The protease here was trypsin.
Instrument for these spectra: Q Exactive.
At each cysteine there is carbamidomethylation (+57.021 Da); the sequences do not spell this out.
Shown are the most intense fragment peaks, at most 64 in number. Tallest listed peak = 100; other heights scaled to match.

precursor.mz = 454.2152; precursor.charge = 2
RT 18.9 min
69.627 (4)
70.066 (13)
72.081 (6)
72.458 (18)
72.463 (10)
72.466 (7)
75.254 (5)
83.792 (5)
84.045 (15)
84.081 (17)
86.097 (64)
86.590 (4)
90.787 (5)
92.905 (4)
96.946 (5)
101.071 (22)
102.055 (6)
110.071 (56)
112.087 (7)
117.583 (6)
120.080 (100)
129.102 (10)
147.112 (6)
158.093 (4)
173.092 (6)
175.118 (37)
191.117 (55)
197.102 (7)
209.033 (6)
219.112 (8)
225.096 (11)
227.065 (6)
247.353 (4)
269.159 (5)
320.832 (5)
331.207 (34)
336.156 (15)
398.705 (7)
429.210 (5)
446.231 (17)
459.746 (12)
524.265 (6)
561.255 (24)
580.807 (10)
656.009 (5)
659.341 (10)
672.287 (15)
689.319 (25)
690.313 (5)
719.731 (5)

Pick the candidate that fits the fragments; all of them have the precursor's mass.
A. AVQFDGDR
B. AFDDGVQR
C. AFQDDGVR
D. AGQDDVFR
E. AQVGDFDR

AFQDDGVR, option C.

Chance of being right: 99%
Ion assignments:
- 72.08: imm(V)
- 84.05: imm(Q-NH3)
- 101.07: imm(Q)
- 112.09: imm(R-NH3)
- 120.08: imm(F)
- 158.09: y(1)-NH3
- 175.12: y(1)
- 191.12: a(2)
- 219.11: b(2)
- 331.21: y(3)
- 336.16: y(6)-H2O++
- 429.21: y(4)-NH3
- 446.23: y(4)
- 561.26: y(5)
- 672.29: y(6)-NH3
- 689.32: y(6)